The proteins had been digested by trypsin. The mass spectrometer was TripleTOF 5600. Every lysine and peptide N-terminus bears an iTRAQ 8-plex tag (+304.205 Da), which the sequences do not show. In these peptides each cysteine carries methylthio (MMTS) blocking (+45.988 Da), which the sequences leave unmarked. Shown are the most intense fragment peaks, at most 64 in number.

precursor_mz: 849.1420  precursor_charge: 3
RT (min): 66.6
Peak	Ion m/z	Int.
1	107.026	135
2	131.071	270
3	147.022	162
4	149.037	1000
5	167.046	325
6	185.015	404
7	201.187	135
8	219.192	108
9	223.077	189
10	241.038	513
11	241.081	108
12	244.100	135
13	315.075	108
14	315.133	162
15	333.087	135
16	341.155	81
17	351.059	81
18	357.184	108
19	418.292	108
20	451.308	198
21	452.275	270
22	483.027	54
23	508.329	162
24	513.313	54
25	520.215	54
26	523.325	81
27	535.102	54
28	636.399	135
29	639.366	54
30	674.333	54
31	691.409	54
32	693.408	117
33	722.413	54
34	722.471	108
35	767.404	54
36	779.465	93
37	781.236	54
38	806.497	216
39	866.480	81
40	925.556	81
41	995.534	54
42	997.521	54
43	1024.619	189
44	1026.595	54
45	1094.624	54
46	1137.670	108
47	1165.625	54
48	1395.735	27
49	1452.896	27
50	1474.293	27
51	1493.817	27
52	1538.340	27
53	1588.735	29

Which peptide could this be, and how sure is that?
FALGIFAINEAVESGDVGK - 99%

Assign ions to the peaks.
451.31	y1+
452.28	b1+
508.33	y2+
523.33	b2+
636.40	b3+
693.41	b4+
779.47	y5+
806.50	b5+
866.48	y6+
995.53	y7+
1024.62	b7+
1137.67	b8+
1165.63	y9+

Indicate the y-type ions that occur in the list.
y1, y2, y5, y6, y7 and y9.